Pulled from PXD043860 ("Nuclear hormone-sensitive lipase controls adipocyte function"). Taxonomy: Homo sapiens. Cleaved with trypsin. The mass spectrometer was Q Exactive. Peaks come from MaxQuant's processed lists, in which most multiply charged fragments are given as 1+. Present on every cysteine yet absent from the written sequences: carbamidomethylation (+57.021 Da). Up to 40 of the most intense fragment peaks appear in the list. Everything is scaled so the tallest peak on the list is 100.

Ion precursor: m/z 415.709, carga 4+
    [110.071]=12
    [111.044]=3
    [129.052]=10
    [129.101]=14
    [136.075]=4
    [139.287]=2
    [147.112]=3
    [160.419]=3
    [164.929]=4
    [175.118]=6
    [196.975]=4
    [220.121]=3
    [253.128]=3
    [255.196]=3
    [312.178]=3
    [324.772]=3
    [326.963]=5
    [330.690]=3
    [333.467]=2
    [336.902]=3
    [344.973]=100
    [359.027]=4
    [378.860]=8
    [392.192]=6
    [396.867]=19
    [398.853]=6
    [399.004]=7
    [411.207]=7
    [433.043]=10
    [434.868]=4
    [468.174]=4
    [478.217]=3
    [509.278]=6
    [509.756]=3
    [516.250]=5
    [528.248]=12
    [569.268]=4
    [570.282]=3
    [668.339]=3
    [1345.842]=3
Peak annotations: y1+ 175.118, y2+ 312.178, y4+ 528.248, y7++ 392.192, y9++ 478.217, p-H2O++++ 411.207, Imm-H 110.071
Putative peptide: KRPWHDGPGTSEHR (prob. 90%)
Modifications: none | Elemental formula: C71H106N26O21 | Share of listed intensity explained: 16% | Protein match: pre-mRNA 3' end processing protein WDR33 (WDR33, Q9C0J8) | Species: Homo sapiens | Measured neutral mass: 1658.807 Da